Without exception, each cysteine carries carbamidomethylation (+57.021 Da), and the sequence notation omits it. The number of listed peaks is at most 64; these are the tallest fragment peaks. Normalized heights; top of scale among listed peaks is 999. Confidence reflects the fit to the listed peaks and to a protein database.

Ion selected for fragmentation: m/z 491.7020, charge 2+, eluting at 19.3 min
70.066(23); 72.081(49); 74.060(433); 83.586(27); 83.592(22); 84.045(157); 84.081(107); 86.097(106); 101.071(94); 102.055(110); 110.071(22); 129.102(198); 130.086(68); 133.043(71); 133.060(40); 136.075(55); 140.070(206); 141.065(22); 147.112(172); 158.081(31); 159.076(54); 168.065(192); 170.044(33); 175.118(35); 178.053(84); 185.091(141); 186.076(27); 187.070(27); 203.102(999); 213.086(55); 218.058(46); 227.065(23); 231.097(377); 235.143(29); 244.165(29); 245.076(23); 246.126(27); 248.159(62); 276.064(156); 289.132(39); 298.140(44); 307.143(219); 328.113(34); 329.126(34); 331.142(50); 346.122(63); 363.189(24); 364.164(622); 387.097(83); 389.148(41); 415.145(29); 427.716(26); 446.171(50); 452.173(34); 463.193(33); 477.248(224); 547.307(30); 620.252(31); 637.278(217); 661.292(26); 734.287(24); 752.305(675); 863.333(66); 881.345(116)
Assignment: TEDCIGCK
Estimated confidence: 99%
Formula: C37H63N11O16S2; Error: -0.1 ppm; Residues the ladder does not order: none
Peaks accounted for:
147.112: y1
307.143: y2
364.164: y3
477.248: y4
637.278: y5
752.305: y6
881.345: y7
231.097: b2
346.122: b3
129.102: y1-H2O
130.086: y1-NH3
289.132: y2-H2O
620.252: y5-NH3
734.287: y6-H2O
863.333: y7-H2O
213.086: b2-H2O
328.113: b3-H2O
74.060: a1
203.102: a2
218.058: internal-GC
227.065: internal-ED-H2O
245.076: internal-ED
276.064: internal-DC
331.142: internal-CIG
389.148: internal-DCI
446.171: internal-DCIG
84.045: E-H2O immonium
84.081: K-NH3 immonium
86.097: L/I immonium
102.055: E immonium
133.043: C(cam) immonium

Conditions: Proteins were proteolysed with trypsin. Spectra were recorded on Q Exactive using HCD fragmentation.